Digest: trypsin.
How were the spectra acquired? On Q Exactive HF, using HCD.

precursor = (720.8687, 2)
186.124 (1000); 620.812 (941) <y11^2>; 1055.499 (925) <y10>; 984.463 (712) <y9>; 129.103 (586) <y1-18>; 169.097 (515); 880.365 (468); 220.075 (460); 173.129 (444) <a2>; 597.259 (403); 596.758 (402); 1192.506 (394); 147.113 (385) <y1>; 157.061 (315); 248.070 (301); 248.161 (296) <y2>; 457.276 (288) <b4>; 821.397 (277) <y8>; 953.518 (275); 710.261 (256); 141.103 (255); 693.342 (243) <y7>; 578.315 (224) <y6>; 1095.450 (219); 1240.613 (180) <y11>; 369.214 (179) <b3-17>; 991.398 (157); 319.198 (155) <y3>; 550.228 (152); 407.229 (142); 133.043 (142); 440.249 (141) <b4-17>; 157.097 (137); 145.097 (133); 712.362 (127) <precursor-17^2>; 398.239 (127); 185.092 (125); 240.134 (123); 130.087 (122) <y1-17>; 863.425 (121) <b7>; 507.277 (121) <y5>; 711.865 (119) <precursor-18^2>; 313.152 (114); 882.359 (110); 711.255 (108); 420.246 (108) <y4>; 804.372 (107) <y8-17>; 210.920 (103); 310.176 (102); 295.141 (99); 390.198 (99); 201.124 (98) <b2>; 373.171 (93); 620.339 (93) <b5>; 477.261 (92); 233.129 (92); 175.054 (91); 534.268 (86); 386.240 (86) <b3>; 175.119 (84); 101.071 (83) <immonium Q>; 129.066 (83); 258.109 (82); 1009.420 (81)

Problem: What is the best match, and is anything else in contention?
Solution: SLK[Carbamidomethyl]AYQDASTATK [strong, 90%]

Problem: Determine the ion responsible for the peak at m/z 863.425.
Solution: The annotation at m/z 863.425 is b7, which stands for the first 7 residues (SLKAYQD), charge 1+.